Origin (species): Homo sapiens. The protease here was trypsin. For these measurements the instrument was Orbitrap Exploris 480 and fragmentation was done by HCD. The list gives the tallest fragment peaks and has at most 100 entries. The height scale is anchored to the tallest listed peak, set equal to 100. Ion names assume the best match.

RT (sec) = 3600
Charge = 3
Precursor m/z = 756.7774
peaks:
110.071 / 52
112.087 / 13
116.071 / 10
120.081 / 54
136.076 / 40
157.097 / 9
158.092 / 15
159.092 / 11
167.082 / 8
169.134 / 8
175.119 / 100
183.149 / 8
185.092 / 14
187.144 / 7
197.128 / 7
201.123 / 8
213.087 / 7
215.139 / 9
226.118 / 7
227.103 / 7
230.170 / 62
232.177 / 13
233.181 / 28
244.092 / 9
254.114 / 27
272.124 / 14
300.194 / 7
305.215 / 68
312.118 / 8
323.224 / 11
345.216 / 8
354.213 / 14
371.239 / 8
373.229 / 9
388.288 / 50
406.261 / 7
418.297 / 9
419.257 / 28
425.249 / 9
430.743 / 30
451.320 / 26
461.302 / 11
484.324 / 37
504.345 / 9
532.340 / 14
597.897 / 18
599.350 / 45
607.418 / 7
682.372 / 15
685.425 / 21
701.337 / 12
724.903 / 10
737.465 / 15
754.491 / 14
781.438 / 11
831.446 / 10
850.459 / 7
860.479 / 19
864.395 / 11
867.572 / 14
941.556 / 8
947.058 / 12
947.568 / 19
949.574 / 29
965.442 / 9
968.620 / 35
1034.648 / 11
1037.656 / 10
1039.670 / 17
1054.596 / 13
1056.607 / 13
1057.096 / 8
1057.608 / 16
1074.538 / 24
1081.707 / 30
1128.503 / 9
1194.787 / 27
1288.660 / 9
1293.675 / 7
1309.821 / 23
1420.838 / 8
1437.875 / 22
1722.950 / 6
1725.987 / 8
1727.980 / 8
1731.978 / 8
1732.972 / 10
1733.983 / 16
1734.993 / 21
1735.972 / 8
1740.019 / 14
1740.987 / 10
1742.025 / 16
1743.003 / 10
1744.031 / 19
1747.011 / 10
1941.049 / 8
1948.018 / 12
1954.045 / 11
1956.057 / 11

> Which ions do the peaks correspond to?
y1 +R = 175.119 | y2 +K[TMTpro] = 607.418 | y3 +F = 754.491 | y4 +I = 867.572 | y5 +T = 968.620 | y6 +L = 1081.707 | y7 +I = 1194.787 | y7^2 = 597.897 | y8 +D = 1309.821 | y9 +Q = 1437.875 | y12^3 +PSK[TMTpro] = 685.425 | b3 +[Acetyl]-GDP = 312.118 | b5 +SK[TMTpro] = 831.446 | b7 +QD = 1074.538 | y1-17 = 158.092 | y3-17 = 737.465 | y9-17 = 1420.838 | int(PSK[TMTpro]QD) = 860.479 | Imm-R-17 = 112.087 | Imm-F = 120.081 | cleaved tag = 305.215

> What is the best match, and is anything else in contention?
[Acetyl]-GDPSK[TMTpro]QDILTIFK[TMTpro]R
Conf.: 99%